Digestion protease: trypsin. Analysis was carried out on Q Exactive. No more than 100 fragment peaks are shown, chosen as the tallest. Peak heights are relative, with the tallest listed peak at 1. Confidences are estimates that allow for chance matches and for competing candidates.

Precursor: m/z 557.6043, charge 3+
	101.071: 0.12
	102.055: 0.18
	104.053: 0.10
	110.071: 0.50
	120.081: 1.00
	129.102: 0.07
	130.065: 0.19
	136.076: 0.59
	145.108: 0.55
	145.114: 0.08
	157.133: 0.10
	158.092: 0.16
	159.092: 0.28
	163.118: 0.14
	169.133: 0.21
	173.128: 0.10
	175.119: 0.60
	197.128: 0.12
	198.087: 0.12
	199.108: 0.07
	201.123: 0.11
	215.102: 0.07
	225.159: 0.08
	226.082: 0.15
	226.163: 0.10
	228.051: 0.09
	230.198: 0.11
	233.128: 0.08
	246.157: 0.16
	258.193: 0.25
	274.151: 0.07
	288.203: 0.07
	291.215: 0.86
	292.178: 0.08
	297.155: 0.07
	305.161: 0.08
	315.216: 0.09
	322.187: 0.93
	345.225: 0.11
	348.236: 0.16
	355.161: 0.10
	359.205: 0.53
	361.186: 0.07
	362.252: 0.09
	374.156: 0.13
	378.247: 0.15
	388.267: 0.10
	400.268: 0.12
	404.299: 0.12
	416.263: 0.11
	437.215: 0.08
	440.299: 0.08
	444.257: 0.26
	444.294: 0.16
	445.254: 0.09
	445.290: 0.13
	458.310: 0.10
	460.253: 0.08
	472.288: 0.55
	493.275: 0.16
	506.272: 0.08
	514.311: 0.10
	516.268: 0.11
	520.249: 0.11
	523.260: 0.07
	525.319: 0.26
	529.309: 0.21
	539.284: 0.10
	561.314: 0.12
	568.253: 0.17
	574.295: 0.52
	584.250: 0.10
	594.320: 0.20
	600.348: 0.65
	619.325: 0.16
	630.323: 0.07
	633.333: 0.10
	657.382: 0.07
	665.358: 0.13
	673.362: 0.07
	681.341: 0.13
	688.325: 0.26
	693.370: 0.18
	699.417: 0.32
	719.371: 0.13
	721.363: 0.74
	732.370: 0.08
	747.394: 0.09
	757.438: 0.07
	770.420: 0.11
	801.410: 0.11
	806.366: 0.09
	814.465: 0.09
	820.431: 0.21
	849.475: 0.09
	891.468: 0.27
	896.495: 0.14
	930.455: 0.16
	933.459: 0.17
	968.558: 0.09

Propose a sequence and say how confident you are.
[iTRAQ4plex]-VDIM[Oxidation]ENQIMDFR
Posterior probability: 98%

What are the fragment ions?
120.081	immonium F
322.187	y2
175.119	y1
472.288	b3
145.108	whole tag
359.205	b2
102.055	immonium E
568.253	y4
444.294	a3
619.325	b4
158.092	y1-NH3
681.341	y5
101.071	immonium Q
104.053	immonium M
305.161	y2-NH3
437.215	y3

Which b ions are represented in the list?
b2, b3 and b4.

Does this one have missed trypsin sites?
Missed sites: 0.

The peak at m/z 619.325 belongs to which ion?
m/z 619.325 is identified as b4, representing the first 4 residues (VDIM), charge 1+.

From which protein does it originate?
Glutathione S-transferase Mu 5 (Gstm5, P48774), residues 100 to 111.